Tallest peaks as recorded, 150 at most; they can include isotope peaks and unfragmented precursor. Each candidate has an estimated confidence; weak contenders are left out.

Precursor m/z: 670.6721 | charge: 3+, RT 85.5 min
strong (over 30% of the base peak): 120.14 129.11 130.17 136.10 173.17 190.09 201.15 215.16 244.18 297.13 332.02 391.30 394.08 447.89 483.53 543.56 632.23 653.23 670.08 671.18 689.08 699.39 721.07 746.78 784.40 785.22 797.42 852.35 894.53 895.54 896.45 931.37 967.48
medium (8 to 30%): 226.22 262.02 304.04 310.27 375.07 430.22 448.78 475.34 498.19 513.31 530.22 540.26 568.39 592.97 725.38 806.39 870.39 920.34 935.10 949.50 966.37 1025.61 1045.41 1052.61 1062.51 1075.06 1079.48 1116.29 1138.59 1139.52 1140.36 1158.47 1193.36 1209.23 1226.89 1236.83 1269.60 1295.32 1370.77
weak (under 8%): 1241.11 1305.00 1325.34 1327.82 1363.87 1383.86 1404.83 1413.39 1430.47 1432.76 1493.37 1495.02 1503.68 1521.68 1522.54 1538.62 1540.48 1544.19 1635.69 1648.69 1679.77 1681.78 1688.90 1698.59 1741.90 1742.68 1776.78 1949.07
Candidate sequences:
  KPAPQMAQNIFMDFFPK (very strong, 99%)
Neutral mass: 2008.994 Da
Assignments:
244.18	y2
391.30	y3
653.23	y5
784.40	y6
931.37	y7
1158.47	y9
297.13	b3
394.08	b4
262.02	b5++
852.35	b8
966.37	b9
483.53	b9++
1079.48	b10
540.26	b10++
129.11	y1-H2O
1062.51	b10-NH3
226.22	b2 or y2-H2O
120.14	Imm-F

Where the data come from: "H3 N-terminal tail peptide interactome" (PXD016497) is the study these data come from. organism=Xenopus laevis. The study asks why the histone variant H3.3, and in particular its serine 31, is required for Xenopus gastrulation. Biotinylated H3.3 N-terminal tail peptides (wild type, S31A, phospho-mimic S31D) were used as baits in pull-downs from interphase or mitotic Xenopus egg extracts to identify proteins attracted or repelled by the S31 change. Recorded for this sample: material: egg extract; extract: biotinylated H3.3 N-terminal tail peptide pull-down, streptavidin beads. Protease for the digest: trypsin. Mass spectrometer Orbitrap Fusion, fragmentation HCD. Fragment m/z values are accurate only to about 0.5.